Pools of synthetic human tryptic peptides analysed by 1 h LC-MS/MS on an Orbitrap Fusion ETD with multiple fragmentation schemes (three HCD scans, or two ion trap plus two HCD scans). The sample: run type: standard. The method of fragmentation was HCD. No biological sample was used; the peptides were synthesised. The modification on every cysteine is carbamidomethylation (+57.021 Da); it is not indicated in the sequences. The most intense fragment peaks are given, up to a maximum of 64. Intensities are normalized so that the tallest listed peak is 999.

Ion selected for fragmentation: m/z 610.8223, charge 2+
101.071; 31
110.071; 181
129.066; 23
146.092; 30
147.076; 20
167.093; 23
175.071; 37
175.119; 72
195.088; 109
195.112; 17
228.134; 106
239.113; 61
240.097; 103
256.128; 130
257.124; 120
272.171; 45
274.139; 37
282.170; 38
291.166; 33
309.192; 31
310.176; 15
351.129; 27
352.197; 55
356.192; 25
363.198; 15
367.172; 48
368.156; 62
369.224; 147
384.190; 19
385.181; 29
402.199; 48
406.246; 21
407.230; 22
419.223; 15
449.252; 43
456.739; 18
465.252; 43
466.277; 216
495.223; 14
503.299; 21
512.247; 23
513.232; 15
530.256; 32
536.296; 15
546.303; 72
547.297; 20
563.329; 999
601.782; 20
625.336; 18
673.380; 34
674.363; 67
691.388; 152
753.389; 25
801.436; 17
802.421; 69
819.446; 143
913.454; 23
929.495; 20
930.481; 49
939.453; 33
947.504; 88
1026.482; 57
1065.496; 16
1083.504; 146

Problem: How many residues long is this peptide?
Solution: It contains 11 residues.

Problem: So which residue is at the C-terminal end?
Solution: The residue is arginine (R).

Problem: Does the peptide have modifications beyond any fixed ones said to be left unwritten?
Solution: Nope.

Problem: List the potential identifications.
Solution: SSVQQQPPPPR [0.99]

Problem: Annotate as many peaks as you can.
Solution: 101.071 (immonium Q), 147.076 (a2), 175.071 (b2), 175.119 (y1), 195.112 (internal-PP), 228.134 (internal-VQ), 256.128 (b3-H2O), 257.124 (internal-QQ), 272.171 (y2), 274.139 (b3), 282.170 (y5(2+)), 352.197 (y3-NH3), 356.192 (internal-VQQ), 369.224 (y3), 384.190 (b4-H2O), 385.181 (internal-QQQ), 402.199 (b4), 449.252 (y4-NH3), 466.277 (y4), 512.247 (b5-H2O), 513.232 (b5-NH3), 530.256 (b5), 546.303 (y5-NH3), 563.329 (y5), 674.363 (y6-NH3), 691.388 (y6), 802.421 (y7-NH3), 819.446 (y7), 930.481 (y8-NH3), 947.504 (y8)

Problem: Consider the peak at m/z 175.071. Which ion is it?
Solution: The peak at m/z 175.071 comes from b2, that is, the first 2 residues (SS), charge 1+.

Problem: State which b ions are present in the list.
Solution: b2, b3, b4 and b5.